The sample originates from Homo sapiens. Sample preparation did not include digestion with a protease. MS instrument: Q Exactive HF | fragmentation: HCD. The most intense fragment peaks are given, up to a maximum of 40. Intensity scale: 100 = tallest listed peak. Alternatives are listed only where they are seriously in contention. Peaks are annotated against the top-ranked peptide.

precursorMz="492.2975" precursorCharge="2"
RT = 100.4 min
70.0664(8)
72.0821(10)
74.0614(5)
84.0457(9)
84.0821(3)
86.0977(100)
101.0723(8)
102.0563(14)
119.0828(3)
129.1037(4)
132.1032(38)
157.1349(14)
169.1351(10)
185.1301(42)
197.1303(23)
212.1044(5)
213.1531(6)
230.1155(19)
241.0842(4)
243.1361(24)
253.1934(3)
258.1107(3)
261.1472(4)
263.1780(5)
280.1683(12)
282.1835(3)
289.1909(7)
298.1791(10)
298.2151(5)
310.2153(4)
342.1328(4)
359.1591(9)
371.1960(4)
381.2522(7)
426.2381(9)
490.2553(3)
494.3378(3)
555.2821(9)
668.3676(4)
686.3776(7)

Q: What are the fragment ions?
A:
  132.1032 y1
  261.1472 y2
  490.2553 y4
  686.3776 y6
  185.1301 b2
  298.2151 b3
  494.3378 b5
  243.1361 y2-H2O
  371.1960 y3-H2O
  668.3676 y6-H2O
  157.1349 a2
  169.1351 internal-PV-CO
  197.1303 internal-PV
  212.1044 internal-TQ-H2O
  230.1155 internal-TQ
  258.1107 internal-QE
  280.1683 internal-PVT-H2O
  282.1835 internal-AIP
  298.1791 internal-PVT
  310.2153 internal-IPV
  359.1591 internal-TQE
  381.2522 internal-AIPV
  426.2381 internal-PVTQ
  555.2821 internal-PVTQE
  70.0664 immonium P
  72.0821 immonium V
  74.0614 immonium T
  84.0457 immonium E-H2O
  86.0977 immonium L/I
  101.0723 immonium Q
  102.0563 immonium E

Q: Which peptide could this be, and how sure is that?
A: IAIPVTQEL
ID confidence: secure, 99%

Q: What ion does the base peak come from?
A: Identity of m/z 86.0977: immonium L/I - the immonium ion of leucine or isoleucine.

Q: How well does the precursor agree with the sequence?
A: The deviation from the calculated m/z of 492.2922 is +10.7 ppm.

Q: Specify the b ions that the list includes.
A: b2, b3 and b5.

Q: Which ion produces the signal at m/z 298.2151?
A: The peak at m/z 298.2151 is the ion b3, which here means the first 3 residues (IAI), charge 1+.